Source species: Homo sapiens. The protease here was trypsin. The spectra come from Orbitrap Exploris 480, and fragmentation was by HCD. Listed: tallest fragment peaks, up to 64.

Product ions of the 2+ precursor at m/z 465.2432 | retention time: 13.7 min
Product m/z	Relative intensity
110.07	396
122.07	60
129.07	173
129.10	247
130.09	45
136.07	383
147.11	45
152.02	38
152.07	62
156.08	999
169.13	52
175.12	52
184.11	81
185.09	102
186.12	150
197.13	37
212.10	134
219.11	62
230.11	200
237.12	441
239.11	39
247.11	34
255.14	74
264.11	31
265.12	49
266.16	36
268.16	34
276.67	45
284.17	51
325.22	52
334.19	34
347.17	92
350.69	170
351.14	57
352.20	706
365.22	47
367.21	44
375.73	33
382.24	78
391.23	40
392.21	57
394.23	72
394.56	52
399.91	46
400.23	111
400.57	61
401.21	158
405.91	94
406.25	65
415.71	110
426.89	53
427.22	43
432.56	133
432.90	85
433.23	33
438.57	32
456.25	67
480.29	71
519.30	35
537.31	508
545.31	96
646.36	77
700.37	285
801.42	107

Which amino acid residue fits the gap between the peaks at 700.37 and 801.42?
The residue mass of threonine (T) is 101.05, which matches the gap of 101.05.

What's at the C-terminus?
Residue: histidine (H).

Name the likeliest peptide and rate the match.
1) GATYGKPVH | 99%

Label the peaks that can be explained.
immonium H = 110.07 | b2+ = 129.07 | immonium Y = 136.07 | y1+ = 156.08 | internal PV-CO = 169.13 | internal GK = 186.12 | internal PV = 197.13 | b3-H2O+ = 212.10 | b3+ = 230.11 | internal TY-CO = 237.12 | internal TY-H2O = 247.11 | y2+ = 255.14 | internal TY = 265.12 | internal KPV = 325.22 | y3-H2O+ = 334.19 | y6++ = 350.69 | y3+ = 352.20 | internal GKPV = 382.24 | y7-H2O++ = 392.21 | y7++ = 401.21 | y4+ = 480.29 | y5+ = 537.31 | y6+ = 700.37 | y7+ = 801.42

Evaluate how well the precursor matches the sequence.
The error is -5.2 ppm, given a calculated m/z of 465.2456.

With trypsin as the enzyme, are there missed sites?
Missed sites: 0.

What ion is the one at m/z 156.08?
m/z 156.08, ion y1+, the last residue (H), charge 1+.